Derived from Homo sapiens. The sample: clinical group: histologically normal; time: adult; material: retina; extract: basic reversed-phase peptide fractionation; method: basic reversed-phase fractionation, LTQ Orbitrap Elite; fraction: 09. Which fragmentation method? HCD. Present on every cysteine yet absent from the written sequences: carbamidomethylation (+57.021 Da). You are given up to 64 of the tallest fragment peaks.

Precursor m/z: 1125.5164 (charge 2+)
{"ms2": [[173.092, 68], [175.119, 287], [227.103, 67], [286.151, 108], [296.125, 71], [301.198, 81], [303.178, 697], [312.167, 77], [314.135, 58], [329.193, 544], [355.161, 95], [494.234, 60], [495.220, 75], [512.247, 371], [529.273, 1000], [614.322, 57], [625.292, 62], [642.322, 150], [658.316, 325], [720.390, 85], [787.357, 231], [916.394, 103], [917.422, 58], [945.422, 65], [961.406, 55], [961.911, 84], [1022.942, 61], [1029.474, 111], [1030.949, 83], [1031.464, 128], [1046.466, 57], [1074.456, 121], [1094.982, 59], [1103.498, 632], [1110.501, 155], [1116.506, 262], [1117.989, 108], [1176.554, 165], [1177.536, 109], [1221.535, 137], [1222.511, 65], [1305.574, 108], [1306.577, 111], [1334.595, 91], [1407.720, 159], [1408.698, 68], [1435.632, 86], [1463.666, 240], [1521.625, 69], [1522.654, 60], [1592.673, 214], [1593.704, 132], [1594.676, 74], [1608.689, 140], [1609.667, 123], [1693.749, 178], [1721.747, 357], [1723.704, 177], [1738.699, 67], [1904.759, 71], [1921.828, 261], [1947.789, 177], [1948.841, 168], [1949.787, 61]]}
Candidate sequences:
  TARPSESSEEFLEEEPEQR, secure, 99%
Precursor mass error: +4.4 ppm; Explained intensity: 65%; Protein: Soluble lamin-associated protein of 75 kDa (FAM169A, Q9Y6X4); Protein positions: 372-390; Species: Homo sapiens; Order not shown by the fragments: T1-A2, P4-E6, S7-E9, P16-E17
Labelled peaks:
173.092: b2
175.119: y1
227.103: int. EP
286.151: y2-NH3
296.125: int. PSE-H2O
301.198: a3
303.178: y2
312.167: b3-NH3
314.135: int. PSE
329.193: b3
355.161: int. PEQ
512.247: y4-NH3
529.273: y4
614.322: a6
625.292: b6-NH3
642.322: b6
658.316: y5
787.357: y6
916.394: y7
945.422: b9
961.406: y16++
961.911: y16++ isotope
1029.474: y8
1030.949: y17-NH3++
1074.456: b10
1116.506: precursor-H2O++
1176.554: y9
1221.535: b11
1463.666: b13
1608.689: y13
1693.749: a15
1721.747: b15
1921.828: y16